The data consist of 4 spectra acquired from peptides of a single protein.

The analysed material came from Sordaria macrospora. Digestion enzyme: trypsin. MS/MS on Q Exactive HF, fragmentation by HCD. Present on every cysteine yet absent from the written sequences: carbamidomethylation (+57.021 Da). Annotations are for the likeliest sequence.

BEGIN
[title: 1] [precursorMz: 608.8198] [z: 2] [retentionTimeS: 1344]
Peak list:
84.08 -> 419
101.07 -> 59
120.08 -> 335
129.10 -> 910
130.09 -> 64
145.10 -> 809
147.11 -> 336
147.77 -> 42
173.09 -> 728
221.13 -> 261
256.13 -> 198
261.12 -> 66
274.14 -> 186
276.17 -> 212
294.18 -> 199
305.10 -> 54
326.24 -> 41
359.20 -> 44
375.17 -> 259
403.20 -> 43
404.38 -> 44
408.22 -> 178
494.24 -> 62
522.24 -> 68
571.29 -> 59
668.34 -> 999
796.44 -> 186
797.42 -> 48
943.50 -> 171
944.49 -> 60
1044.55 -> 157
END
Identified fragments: {"147.11": "y1 +K", "294.18": "y2 +F", "408.22": "y3 +N", "571.29": "y4 +Y", "668.34": "y5 +P", "796.44": "y6 +K", "943.50": "y7 +F", "1044.55": "y8 +T", "173.09": "b2 +TA", "274.14": "b3 +T", "129.10": "y1-H2O", "130.09": "y1-NH3", "276.17": "y2-H2O", "256.13": "b3-H2O", "403.20": "b4-H2O", "145.10": "a2", "261.12": "int(PY)", "375.17": "int(PYN)", "522.24": "int(PYNF)", "84.08": "immonium K-NH3", "120.08": "immonium F"}
Peptide candidates:
1) TATFKPYNFK (confidence 90%)

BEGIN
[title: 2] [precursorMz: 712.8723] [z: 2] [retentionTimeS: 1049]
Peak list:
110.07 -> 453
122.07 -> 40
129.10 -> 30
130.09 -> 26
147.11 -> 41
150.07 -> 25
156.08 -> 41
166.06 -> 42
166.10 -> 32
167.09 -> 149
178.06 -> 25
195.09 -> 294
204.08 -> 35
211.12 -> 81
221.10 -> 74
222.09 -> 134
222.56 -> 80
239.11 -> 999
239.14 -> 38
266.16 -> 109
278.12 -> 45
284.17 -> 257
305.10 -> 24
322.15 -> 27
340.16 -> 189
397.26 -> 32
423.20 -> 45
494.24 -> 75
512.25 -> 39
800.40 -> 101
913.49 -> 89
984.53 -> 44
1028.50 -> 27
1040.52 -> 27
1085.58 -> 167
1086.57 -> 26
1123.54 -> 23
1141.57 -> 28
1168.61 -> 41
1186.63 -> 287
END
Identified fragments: {"147.11": "y1 +K", "284.17": "y2 +H", "397.26": "y3 +L", "800.40": "y7", "913.49": "y8 +I", "984.53": "y9 +A", "1085.58": "y10 +T", "1186.63": "y11 +T", "239.11": "b2 +TH", "340.16": "b3 +T", "512.25": "b5 +TA", "1028.50": "b10", "1141.57": "b11 +L", "129.10": "y1-H2O", "130.09": "y1-NH3", "266.16": "y2-H2O", "1168.61": "y11-H2O", "221.10": "b2-H2O", "322.15": "b3-H2O", "423.20": "b4-H2O", "494.24": "b5-H2O", "1123.54": "b11-H2O", "211.12": "a2", "110.07": "immonium H"}
Peptide candidates:
1) THTTAISANMLHK (confidence 99%)

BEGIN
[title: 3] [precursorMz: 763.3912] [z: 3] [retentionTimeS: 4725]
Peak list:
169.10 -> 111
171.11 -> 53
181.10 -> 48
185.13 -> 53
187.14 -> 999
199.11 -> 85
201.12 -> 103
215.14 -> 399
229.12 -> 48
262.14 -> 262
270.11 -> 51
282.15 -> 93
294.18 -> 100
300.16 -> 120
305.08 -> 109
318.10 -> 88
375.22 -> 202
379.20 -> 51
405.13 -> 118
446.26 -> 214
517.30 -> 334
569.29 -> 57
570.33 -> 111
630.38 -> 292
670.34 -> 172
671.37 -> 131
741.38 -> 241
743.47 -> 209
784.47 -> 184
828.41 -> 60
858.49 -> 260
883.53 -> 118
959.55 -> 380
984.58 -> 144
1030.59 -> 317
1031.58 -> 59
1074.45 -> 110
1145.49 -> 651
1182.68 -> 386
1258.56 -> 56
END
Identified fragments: {"262.14": "y2 +DK", "375.22": "y3 +L", "446.26": "y4 +A", "517.30": "y5 +A", "630.38": "y6 +L", "743.47": "y7 +I", "858.49": "y8 +D", "959.55": "y9 +T", "1030.59": "y10 +A", "169.10": "b2 +AP", "569.29": "b6", "670.34": "b7 +T", "741.38": "b8 +A", "828.41": "b9 +S", "1145.49": "b12 +SDD", "171.11": "int(PT-CO)", "181.10": "int(PT-H2O)", "185.13": "int(LA)", "199.11": "int(PT)", "201.12": "int(DL-CO)", "229.12": "int(DL)", "282.15": "int(PTT-H2O)", "300.16": "int(PTT)", "318.10": "int(SDD)", "405.13": "int(SSDD)"}
Peptide candidates:
1) APPTTTTASSDDLATDILAALDK (confidence 99%)
Likely also present: TLEPTTVLTYLFK (2+), giving b2 215.14, y2 294.18, y4 570.33, y7 883.53, y8 984.58, y10 1182.68

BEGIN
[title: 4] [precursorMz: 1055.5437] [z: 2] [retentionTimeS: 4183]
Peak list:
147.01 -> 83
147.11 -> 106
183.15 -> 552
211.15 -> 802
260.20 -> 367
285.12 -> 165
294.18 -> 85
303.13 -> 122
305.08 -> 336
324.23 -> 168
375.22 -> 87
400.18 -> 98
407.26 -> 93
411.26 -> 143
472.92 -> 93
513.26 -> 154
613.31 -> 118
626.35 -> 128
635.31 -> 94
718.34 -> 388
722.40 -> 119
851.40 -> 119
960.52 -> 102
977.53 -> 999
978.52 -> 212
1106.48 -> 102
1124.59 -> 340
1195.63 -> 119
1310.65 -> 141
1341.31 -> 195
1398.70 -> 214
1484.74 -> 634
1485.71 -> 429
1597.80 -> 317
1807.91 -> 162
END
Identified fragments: {"147.11": "y1 +K", "260.20": "y2 +L", "375.22": "y3 +D", "722.40": "y6 +TFV", "977.53": "y9 +PSA", "1124.59": "y10 +F", "1195.63": "y11 +A", "1310.65": "y12 +D", "1484.74": "y14 +SS", "1597.80": "y15 +L", "303.13": "b3 +SSQ", "400.18": "b4 +P", "513.26": "b5 +L", "626.35": "b6 +L", "285.12": "b3-H2O", "183.15": "int(PL-CO)", "211.15": "int(PL)", "324.23": "int(PLL)", "411.26": "int(PLLS)"}
Peptide candidates:
1) SSQPLLSSDAFPSATFVDLK (confidence 99%)

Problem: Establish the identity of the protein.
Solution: Phenylalanine--tRNA ligase alpha subunit (SMACR_09396, A0A8S8ZH54).

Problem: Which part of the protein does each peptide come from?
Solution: APPTTTTASSDDLATDILAALDK (2-24), SSQPLLSSDAFPSATFVDLK (25-44), TATFKPYNFK (210-219), THTTAISANMLHK (342-354).

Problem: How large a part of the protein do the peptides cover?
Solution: 66 of its 520 residues (13%).